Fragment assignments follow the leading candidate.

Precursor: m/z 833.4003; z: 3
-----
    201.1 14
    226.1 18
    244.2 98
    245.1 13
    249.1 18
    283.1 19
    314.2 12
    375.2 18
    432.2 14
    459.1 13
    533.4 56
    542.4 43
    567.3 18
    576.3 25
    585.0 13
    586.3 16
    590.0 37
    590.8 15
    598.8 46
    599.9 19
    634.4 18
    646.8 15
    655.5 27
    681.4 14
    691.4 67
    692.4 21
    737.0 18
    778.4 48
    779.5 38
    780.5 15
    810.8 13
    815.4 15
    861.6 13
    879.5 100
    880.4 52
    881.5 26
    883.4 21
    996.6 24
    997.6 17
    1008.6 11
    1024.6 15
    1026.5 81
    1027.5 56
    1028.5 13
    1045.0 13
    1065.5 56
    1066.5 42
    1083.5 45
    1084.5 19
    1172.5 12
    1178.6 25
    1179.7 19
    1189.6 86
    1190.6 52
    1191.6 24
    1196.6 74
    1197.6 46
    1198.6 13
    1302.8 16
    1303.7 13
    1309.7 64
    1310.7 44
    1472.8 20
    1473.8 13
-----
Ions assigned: 244.2: y2, 375.2: y3, 432.2: y4, 533.4: y5, 634.4: y6, 691.4: y7, 778.4: y8, 879.5: y9, 1026.5: y10, 1189.6: y11, 1302.8: y12, 567.3: b6, 681.4: b7, 883.4: b9, 996.6: b10, 1083.5: b11, 542.4: b11^2+, 1196.6: b12, 598.8: b12^2+, 1309.7: b13, 655.5: b13^2+, 1472.8: b14, 737.0: b14^2+, 810.8: b15^2+, 226.1: y2-H2O, 1008.6: y10-H2O, 1172.5: y11-NH3, 1065.5: b11-H2O, 1178.6: b12-H2O, 590.0: b12-H2O^2+, 692.4: y7 iso1, 880.4: y9 iso1, 997.6: b10 iso1, 1027.5: y10 iso1, 1066.5: b11-H2O iso1, 1084.5: b11 iso1, 1179.7: b12-H2O iso1, 1190.6: y11 iso1, 1197.6: b12 iso1, 1303.7: y12 iso1, 1310.7: b13 iso1, 1473.8: b14 iso1
Putative peptide: GDLGSHNSDISLLYFTSGTTGMPK (high)
Monoisotopic mass: 2497.1795 Da; Precursor mass error: -0.2 ppm; Share of listed intensity explained: 81%; Protein match: AMP-dependent synthetase and ligase (Ccel_0494, B8I6I4); Protein's organism: Ruminiclostridium cellulolyticum

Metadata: Sample details: organism: Ruminiclostridium cellulolyticum + Desulfovibrio vulgaris + Methanospirillum hungatei + Methanosaeta concilii; strain: H10 + Hildenborough + JF-1 + GP6; material: cells (quad-culture cell pellet); medium: modified VM medium with 10 g/L cellulose. Peptides were produced with trypsin as the protease. The mass spectrometer used was LTQ Orbitrap Elite, with HCD as the fragmentation method. Fragment tolerance: 0.5 m/z.